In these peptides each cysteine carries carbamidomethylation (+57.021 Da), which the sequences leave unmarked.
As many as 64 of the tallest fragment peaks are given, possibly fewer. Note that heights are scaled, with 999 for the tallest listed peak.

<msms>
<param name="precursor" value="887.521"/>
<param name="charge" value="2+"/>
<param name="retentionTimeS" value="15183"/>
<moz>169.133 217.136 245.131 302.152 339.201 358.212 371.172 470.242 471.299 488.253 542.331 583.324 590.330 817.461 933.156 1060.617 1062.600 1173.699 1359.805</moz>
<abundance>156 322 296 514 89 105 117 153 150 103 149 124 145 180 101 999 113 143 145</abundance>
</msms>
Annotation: a2 217.14, b2 245.13, b3 302.15, int. IPF 358.21, int. PFIIA 542.33, b6-H2O 583.32, y5 590.33, y9 1060.62, y10 1173.70, y12 1359.81
Best candidate: IMGLSVIPFIIAQFPK [good]
Theoretical neutral mass: 1773.0263 Da; Backbone bonds with an ion: 6 of 15; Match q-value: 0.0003; Observed mass: 1773.027 Da

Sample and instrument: The proteins had been digested by trypsin. Instrument = Q Exactive.